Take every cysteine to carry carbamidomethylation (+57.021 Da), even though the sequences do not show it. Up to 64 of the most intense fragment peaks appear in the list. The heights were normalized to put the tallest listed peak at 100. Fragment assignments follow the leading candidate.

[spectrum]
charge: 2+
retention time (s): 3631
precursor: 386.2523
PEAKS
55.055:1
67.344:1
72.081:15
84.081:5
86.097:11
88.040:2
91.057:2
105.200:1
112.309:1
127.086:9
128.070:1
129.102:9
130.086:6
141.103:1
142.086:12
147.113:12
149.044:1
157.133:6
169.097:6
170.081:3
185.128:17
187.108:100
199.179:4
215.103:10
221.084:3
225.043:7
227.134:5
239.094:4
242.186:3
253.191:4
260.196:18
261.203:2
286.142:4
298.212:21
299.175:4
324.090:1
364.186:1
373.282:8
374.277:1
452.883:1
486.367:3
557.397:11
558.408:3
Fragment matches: {"147.11": "y1 +K", "260.20": "y2 +L", "373.28": "y3 +L", "486.37": "y4 +L", "557.40": "y5 +A", "215.10": "b2 +DV", "286.14": "b3 +A", "129.10": "y1-H2O", "130.09": "y1-NH3", "242.19": "y2-H2O", "88.04": "a1", "187.11": "a2", "157.13": "int(AL-CO)", "185.13": "int(AL)", "298.21": "int(ALL)", "72.08": "Imm-V", "84.08": "Imm-K-NH3", "86.10": "Imm-L/I"}
Interpretation: DVALLLK
Assignment confidence: 99%
Competing matches: -
Chemical formula: C36H66N8O10; Theoretical neutral mass: 770.4902 Da; Precursor error: -0.2 ppm; Bonds covered: 5 of 6; Source protein: Phenylalanine--tRNA ligase beta subunit (pheT, Q97S34); Stretches of unproven order: D1-V2

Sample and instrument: Species in the dataset: Streptococcus pneumoniae TIGR4 and Streptococcus pneumoniae D39. The sample: strain: TIGR4; genotype: wild type; material: cell lysate; extract: size-exclusion fractions 4-5, >10 kDa, SDS-PAGE band. Protease used: trypsin. MS instrument: Q Exactive HF.